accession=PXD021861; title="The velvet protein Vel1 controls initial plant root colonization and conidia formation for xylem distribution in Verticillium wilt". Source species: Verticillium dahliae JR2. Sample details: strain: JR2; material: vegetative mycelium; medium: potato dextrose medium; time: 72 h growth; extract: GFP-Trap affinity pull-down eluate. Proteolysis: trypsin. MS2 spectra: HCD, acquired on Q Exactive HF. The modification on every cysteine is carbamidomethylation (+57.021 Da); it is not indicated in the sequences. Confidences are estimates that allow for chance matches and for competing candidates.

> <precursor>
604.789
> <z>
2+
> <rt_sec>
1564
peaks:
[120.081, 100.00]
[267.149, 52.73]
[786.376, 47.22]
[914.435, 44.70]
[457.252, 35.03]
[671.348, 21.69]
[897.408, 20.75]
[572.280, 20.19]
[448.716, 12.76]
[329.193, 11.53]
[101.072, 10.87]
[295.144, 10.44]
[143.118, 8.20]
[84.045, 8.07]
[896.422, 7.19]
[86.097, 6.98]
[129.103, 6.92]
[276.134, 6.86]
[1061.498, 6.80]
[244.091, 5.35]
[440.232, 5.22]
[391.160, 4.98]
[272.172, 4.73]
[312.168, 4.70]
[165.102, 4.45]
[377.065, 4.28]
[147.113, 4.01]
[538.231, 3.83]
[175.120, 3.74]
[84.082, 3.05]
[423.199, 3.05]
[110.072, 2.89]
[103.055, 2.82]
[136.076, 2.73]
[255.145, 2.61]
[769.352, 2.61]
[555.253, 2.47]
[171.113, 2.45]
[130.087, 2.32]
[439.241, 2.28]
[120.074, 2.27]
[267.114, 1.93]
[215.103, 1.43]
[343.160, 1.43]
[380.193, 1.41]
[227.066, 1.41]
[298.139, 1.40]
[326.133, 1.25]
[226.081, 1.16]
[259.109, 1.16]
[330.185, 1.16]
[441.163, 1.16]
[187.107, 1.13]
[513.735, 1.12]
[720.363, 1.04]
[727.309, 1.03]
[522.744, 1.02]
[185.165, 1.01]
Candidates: {"FFQDVDQGPR": 0.99}
Chemical formula: C54H77N15O17
Calculated mass: 1207.5622 Da
Bonds covered: 9 of 9
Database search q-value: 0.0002
Precursor neutral mass: 1207.563 Da
Matched peaks: 175.12 [y(1)], 272.17 [y(2)], 329.19 [y(3)], 457.25 [y(4)], 572.28 [y(5)], 671.35 [y(6)], 786.38 [y(7)], 914.44 [y(8)], 1061.50 [y(9)], 295.14 [b(2)], 423.20 [b(3)], 538.23 [b(4)], 255.15 [y(2)-NH3], 312.17 [y(3)-NH3], 439.24 [y(4)-H2O], 555.25 [y(5)-NH3], 769.35 [y(7)-NH3], 896.42 [y(8)-H2O], 897.41 [y(8)-NH3], 448.72 [y(8)-H2O(2+)], 522.74 [y(9)-NH3(2+)], 267.15 [a(2)], 187.11 [internal DV-CO], 215.10 [internal DV], 244.09 [internal QD], 276.13 [internal FQ], 343.16 [internal QDV], 391.16 [internal FQD], 84.05 [Q-NH3 immonium], 101.07 [Q immonium], 120.08 [F immonium]